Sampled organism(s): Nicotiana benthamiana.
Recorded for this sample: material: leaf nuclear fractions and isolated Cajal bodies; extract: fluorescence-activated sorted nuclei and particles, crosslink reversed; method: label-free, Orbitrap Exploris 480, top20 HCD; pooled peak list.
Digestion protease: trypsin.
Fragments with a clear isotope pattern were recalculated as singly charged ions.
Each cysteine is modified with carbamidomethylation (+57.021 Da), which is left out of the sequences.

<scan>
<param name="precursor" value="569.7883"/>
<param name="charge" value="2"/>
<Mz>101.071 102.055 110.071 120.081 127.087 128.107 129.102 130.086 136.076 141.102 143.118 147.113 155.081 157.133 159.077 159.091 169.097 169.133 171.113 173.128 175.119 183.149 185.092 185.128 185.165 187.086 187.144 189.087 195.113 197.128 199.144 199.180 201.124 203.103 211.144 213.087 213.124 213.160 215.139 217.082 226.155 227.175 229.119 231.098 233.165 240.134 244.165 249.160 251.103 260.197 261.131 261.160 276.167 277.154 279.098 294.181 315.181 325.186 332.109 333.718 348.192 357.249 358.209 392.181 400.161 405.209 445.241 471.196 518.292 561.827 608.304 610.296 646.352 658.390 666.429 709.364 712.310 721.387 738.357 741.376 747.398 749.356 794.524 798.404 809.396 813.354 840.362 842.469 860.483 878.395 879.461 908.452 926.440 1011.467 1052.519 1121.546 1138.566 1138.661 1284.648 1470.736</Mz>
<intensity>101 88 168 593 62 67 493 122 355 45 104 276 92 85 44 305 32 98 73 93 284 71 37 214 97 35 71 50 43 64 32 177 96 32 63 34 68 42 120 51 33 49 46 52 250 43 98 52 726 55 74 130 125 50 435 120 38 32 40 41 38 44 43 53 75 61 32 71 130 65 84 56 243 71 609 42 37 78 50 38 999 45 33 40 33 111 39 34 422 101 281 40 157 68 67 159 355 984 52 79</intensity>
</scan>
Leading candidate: DYITQLETR
Conf.: very high, 99%
Modified residues: none; Formula: C49H79N13O18; Intensity explained: 33%; Precursor neutral mass: 1137.562 Da; Order not shown by the fragments: D1-Y2
Fragment ions:
- y1, 175.119
- y2, 276.167
- y3, 405.209
- y4, 518.292
- y5, 646.352
- y6, 747.398
- y7, 860.483
- b2, 279.098
- b3, 392.181
- y7-H2O, 842.469
- a2, 251.103
- parent, 1138.566
- imm Q, 101.071
- imm E, 102.055
- imm Y, 136.076